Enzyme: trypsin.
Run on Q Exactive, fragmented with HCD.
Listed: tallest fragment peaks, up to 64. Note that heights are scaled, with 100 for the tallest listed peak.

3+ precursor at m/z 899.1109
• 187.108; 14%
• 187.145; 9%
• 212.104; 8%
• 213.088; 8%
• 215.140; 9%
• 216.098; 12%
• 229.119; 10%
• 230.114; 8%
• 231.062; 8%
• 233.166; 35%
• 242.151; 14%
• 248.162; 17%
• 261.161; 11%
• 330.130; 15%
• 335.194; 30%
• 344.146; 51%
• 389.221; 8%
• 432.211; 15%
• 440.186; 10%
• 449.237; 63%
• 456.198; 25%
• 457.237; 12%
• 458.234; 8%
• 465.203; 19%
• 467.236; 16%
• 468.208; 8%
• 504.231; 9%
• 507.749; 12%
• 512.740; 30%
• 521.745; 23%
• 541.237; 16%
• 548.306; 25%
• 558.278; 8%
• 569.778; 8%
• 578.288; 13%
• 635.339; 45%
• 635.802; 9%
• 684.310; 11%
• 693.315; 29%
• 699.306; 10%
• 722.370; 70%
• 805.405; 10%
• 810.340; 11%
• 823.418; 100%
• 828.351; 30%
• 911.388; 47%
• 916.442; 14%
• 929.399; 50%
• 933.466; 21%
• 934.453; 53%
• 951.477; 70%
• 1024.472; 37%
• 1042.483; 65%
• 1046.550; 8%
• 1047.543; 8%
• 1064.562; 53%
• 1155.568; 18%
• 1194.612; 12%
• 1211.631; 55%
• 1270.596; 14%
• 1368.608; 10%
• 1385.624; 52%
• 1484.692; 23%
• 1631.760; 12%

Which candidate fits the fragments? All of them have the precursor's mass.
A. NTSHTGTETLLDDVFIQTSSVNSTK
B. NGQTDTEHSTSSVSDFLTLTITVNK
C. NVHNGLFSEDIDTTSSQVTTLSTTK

The peptide is NTSHTGTETLLDDVFIQTSSVNSTK (A). In terms of matched b and y ions, the counts are 27 for A, 1 for B and 2 for C.

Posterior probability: 99%
Annotated peaks:
187.108  int(SV)
187.145  int(TL-CO)
212.104  int(QT-H2O)
215.140  int(TL)
216.098  b2
229.119  int(LD)
230.114  int(QT)
231.062  int(DD)
233.166  int(FI-CO)
242.151  int(IQ)
248.162  y2
261.161  int(FI)
330.130  int(DDV)
335.194  y3
344.146  int(LDD)
389.221  int(FIQ)
432.211  y4-NH3
440.186  b4
449.237  y4
456.198  b9-H2O²⁺
465.203  b9²⁺
467.236  y9-H2O²⁺
512.740  b10-H2O²⁺
521.745  b10²⁺
541.237  b5
548.306  y5
569.778  b11-NH3²⁺
578.288  b11²⁺
635.339  y6
635.802  b12²⁺
684.310  b13-H2O²⁺
693.315  b13²⁺
699.306  b7
722.370  y7
805.405  y8-H2O
810.340  b8-H2O
823.418  y8
828.351  b8
911.388  b9-H2O
929.399  b9
933.466  y9-H2O
934.453  y9-NH3
951.477  y9
1024.472  b10-H2O
1042.483  b10
1046.550  y10-H2O
1047.543  y10-NH3
1064.562  y10
1155.568  b11
1194.612  y11-NH3
1211.631  y11
1270.596  b12
1368.608  b13-NH3
1385.624  b13
1484.692  b14
1631.760  b15